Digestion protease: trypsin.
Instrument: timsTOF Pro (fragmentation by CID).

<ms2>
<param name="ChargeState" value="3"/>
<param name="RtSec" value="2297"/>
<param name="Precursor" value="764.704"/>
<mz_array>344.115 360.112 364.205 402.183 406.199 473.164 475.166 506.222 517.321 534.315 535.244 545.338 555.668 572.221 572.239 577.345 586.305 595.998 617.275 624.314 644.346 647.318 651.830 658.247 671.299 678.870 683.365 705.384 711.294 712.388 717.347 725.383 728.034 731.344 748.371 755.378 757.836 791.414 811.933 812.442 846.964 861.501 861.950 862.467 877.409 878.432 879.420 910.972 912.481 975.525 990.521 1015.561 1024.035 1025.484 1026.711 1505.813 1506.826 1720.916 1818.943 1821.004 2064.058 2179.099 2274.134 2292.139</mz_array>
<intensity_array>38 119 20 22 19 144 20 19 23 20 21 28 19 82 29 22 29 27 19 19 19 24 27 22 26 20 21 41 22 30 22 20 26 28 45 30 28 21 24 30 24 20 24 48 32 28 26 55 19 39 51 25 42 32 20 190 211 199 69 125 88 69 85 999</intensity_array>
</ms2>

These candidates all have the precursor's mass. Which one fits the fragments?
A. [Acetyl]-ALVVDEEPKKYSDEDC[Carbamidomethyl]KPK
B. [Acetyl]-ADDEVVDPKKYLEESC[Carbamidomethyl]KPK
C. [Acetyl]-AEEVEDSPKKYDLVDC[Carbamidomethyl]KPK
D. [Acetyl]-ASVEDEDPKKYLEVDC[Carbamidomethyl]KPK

Selected: B, [Acetyl]-ADDEVVDPKKYLEESC[Carbamidomethyl]KPK.

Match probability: 99%
Interpreted peaks: 344.115 b(3), 473.164 b(4), 517.321 internal-PKKY, 535.244 internal-YLEE, 572.221 b(5), 651.830 b(11)++, 671.299 b(6), 705.384 y(11)++, 731.344 y(6)-NH3, 748.371 y(6), 877.409 y(7), 990.521 y(8), 1024.035 y(17)-NH3++, 1506.826 y(12), 1720.916 y(14), 2064.058 y(17), 2179.099 y(18), 2292.139 precursor